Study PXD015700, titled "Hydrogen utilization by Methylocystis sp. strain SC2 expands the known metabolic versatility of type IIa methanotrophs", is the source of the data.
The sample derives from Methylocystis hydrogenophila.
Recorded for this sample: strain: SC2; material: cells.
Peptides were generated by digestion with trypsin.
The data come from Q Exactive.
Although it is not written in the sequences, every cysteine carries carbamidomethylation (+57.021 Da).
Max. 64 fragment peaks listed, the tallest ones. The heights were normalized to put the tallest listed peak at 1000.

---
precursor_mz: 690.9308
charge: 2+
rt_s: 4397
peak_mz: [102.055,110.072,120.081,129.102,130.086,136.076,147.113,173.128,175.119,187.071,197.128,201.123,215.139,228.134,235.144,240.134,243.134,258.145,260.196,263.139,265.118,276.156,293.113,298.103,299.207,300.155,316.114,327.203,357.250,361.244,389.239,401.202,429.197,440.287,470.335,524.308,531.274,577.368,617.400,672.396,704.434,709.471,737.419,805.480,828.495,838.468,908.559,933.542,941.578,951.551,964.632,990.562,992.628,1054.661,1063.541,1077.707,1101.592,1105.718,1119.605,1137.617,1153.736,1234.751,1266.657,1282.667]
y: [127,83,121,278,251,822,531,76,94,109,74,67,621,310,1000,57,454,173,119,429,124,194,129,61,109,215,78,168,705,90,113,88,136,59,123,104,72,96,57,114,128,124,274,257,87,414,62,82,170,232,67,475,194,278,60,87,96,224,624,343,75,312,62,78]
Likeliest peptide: GGLVLLRPSVLEK (secure, 99%)
PTMs: none; Mass error: -2.2 ppm; Intensity explained: 30%; Bonds covered: 8 of 12; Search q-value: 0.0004; Neutral mass: 1379.847 Da
Interpreted peaks:
mz,ion
102.055,Imm-E
129.102,y(1)-H2O
130.086,y(1)-NH3
147.113,y(1)
228.134,b(3)
258.145,y(2)-H2O
276.156,y(2)
299.207,a(4)
327.203,b(4)
389.239,y(3)
440.287,b(5)
577.368,y(10)++
672.396,y(6)
709.471,b(7)
828.495,y(7)
941.578,y(8)
964.632,a(10)
992.628,b(10)
1054.661,y(9)
1105.718,b(11)
1153.736,y(10)
1234.751,b(12)
Looks chimeric with: LEGELTGGVYTLK/2 at m/z 690.38, with b(2) 243.134, y(2) 260.196, b(3) 300.155, y(3) 361.244, b(4) 429.197, y(4) 524.308, y(7) 737.419, y(8) 838.468, y(9) 951.551, y(11) 1137.617, y(12) 1266.657